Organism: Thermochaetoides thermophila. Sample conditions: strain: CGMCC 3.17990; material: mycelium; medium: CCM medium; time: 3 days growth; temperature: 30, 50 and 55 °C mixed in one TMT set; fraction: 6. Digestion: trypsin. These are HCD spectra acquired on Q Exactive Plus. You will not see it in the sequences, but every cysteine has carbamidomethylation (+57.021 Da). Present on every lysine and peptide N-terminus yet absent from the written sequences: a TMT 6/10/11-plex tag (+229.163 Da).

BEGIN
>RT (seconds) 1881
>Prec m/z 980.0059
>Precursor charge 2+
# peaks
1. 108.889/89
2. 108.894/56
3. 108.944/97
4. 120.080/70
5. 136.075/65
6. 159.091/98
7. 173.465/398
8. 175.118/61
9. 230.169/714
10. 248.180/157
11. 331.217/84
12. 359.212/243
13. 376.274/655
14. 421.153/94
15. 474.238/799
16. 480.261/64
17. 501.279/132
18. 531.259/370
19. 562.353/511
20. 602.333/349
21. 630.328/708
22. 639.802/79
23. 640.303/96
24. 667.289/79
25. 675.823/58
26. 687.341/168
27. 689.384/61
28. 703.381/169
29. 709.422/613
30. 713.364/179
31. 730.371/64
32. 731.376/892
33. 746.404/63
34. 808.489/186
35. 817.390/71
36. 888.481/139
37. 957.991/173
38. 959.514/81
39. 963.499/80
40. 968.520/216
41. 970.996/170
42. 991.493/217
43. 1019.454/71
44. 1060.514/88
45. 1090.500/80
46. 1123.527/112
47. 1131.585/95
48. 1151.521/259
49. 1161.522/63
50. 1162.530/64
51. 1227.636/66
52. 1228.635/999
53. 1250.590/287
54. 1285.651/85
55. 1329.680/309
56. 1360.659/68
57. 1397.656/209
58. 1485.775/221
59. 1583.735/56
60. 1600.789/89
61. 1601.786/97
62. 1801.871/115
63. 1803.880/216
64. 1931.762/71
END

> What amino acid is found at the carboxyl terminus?
Lysine, written K.

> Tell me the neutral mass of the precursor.
First m/z − 1.00728, then × 2: 1957.997 Da.

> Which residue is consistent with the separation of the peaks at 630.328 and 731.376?
The peaks are 101.048 apart, matching threonine (T) with residue mass 101.048.

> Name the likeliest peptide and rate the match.
#1 EDGVTPYCVFWK | firm, 99%

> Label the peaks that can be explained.
1228.635 y7; 731.376 b5; 474.238 b2; 230.169 whole tag; 630.328 b4; 376.274 y1; 709.422 y3; 562.353 y2; 531.259 b3; 602.333 a4; 1329.680 y8; 1250.590 b9; 1151.521 b8; 359.212 b1; 1485.775 y10; 991.493 b7; 968.520 y5; 1397.656 b10; 808.489 y4; 713.364 b5-H2O; 970.996 p-H2O(2+); 703.381 a5; 1123.527 a8; 159.091 W immonium; 1601.786 y11 iso1; 1131.585 y6; 421.153 internal PYC; 1600.789 y11; 331.217 a1; 963.499 a7; 667.289 internal PYCVF; 120.080 F immonium; 136.075 Y immonium; 1583.735 b11

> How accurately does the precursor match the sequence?
Compared with the calculated m/z (980.0080), the error amounts to -2.1 ppm.

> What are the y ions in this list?
y1, y2, y3, y4, y5, y6, y7, y8, y10 and y11.